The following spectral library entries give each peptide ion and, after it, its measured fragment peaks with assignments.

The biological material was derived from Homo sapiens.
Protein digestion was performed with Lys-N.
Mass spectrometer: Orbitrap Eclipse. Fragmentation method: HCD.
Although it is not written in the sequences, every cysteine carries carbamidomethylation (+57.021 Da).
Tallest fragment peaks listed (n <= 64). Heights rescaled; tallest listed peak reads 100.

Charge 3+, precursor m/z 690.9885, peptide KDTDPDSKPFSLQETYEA
120.081(12) Imm-F,
129.102(38),
136.075(100) Imm-Y,
147.076(5),
155.082(6),
201.087(72) y(2)-H2O,
201.123(5) internal-SL,
213.087(8) internal-DP,
219.098(8) y(2),
226.118(6) b(2)-H2O,
229.017(10),
229.047(6),
237.124(7) internal-TY-CO,
244.128(6) b(2),
245.130(7) internal-PF,
258.108(4) internal-QE,
265.119(13) internal-TY,
293.112(18) internal-YE,
332.161(7) internal-PFS,
341.147(5),
428.214(4) internal-PDSK,
442.187(4) b(4)-H2O,
460.202(49) b(4),
557.262(4) b(5),
558.264(5),
573.303(6) internal-PFSLQ,
600.779(5) b(11)-H2O^2,
609.788(8) b(11)^2,
652.329(9),
652.702(6),
657.318(7) b(12)-H2O^2,
666.321(14) b(12)^2,
672.279(17) b(6),
674.841(10),
703.349(5),
721.845(5) b(13)-NH3^2,
730.355(20) b(13)^2,
759.326(14) b(7),
766.379(4),
780.881(6),
785.383(5),
794.881(16) b(14)^2,
795.375(21),
803.401(6),
819.386(4),
822.413(4),
823.396(6),
827.396(5),
827.888(9),
836.397(36) b(15)-H2O^2,
845.401(22) b(15)^2,
846.416(5),
869.414(4) b(8)-H2O,
872.447(7),
887.409(16) b(8),
904.442(5),
918.424(5) b(16)-NH3^2,
926.929(5) b(16)^2,
931.473(4),
1000.501(8),
1129.555(5),
1212.596(10),
1230.583(6),
1331.654(7) b(12)
Posterior probability: 0.99

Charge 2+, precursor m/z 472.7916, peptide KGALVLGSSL
120.081(24),
129.103(56),
132.101(100) y(1),
149.399(15),
159.092(17),
169.014(15),
173.128(37),
175.119(20),
201.123(31) y(2)-H2O,
219.132(89) y(2),
226.977(15),
229.040(68),
240.136(17) b(3)-NH3,
242.151(21) internal-GAL,
270.144(27),
327.164(17),
375.236(19),
412.838(32),
441.323(22),
469.309(81) b(5),
514.288(18),
582.396(48) b(6),
639.418(45) b(7),
708.437(39) b(8)-H2O,
726.448(55) b(8),
795.473(20) b(9)-H2O,
813.484(36) b(9)
Posterior probability: 0.99

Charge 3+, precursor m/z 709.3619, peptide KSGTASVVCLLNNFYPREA
120.081(19) Imm-F,
129.102(39),
133.043(32) Imm-C(cam),
136.075(8) Imm-Y,
175.119(5),
213.086(9),
229.014(4),
229.046(4),
229.094(8) internal-NN,
234.123(4),
246.128(9) internal-CL-CO,
254.160(5) internal-PR,
260.107(5) internal-VC,
274.122(9) internal-CL,
365.708(7) b(8)^2,
375.197(8) y(3),
376.161(5) internal-NNF,
400.215(9),
445.241(6) b(5),
445.723(7) b(9)^2,
455.223(12) y(4)-NH3,
472.251(100) y(4),
502.264(4) b(10)^2,
514.262(5) b(6)-H2O,
532.273(9) b(6),
603.347(7) a(7),
613.332(8) b(7)-H2O,
631.340(34) b(7),
635.313(68) y(5),
664.341(7) b(13)-NH3^2,
668.605(7),
668.852(11),
669.101(8),
672.851(9) b(13)^2,
712.402(7) b(8)-H2O,
730.409(49) b(8),
746.385(10) b(14)^2,
749.895(4),
750.148(5),
782.382(50) y(6),
799.431(22),
862.395(5),
872.432(6) b(9)-H2O,
879.408(6),
885.462(4),
890.439(45) b(9),
891.807(5),
896.424(41) y(7),
958.491(4),
975.517(5),
985.518(6) b(10)-H2O,
993.443(27) y(8)-NH3,
1003.522(46) b(10),
1010.467(84) y(8),
1021.437(13),
1106.518(15) y(9)-NH3,
1116.604(13) b(11),
1123.545(26) y(9),
1134.516(7),
1219.617(8) y(10)-NH3,
1231.654(4),
1236.633(8) y(10),
1379.642(5) y(11)-NH3,
1396.676(4) y(11)
Posterior probability: 0.99